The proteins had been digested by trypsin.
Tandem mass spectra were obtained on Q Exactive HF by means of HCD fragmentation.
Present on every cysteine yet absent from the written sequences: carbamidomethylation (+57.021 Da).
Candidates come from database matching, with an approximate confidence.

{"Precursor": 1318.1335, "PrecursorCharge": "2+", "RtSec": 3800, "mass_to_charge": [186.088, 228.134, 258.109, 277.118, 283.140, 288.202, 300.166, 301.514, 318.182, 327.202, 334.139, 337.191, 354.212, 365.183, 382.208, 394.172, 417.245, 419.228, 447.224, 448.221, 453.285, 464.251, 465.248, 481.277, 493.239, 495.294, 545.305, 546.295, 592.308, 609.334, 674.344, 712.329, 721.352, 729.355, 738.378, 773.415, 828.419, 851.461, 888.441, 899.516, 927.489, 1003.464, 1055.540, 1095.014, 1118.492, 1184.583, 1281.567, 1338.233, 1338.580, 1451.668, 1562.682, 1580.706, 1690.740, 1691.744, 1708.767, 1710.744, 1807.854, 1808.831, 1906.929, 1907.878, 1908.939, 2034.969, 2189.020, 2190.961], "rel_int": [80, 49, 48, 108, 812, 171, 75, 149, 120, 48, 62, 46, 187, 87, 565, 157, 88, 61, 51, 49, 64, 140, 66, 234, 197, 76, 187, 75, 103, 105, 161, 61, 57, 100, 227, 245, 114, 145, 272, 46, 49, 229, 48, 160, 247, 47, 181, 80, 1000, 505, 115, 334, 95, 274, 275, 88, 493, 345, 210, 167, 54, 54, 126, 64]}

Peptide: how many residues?
It has 23 residues.

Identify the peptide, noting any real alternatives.
LGFEPGQVVQEIGYDDDVEQELR
Certainty: near certain, 99%

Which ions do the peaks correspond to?
288.202 (y2 +LR), 417.245 (y3 +E), 545.305 (y4 +Q), 674.344 (y5 +E), 773.415 (y6 +V), 888.441 (y7 +D), 1003.464 (y8 +D), 1118.492 (y9 +D), 1281.567 (y10 +Y), 1338.580 (y11 +G), 1451.668 (y12 +I), 1580.706 (y13 +E), 1708.767 (y14 +Q), 1807.854 (y15 +V), 1906.929 (y16 +V), 2034.969 (y17 +Q), 2189.020 (y19 +PG), 1095.014 (y19++), 318.182 (b3 +LGF), 447.224 (b4 +E), 729.355 (b7 +PGQ), 828.419 (b8 +V), 927.489 (b9 +V), 1055.540 (b10 +Q), 1184.583 (b11 +E), 1562.682 (y13-H2O), 1690.740 (y14-H2O), 1691.744 (y14-NH3), 300.166 (b3-H2O), 712.329 (b7-NH3), 419.228 (a4), 186.088 (int GQ), 228.134 (int QV), 258.109 (int QE), 277.118 (int FE), 283.140 (int PGQ), 327.202 (int QVV), 334.139 (int GFE), 382.208 (int PGQV), 481.277 (int PGQVV), 609.334 (int PGQVVQ)

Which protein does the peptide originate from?
DUF3052 domain-containing protein (OGH68_10710, A0ABY6I4L4), residues 18 to 40.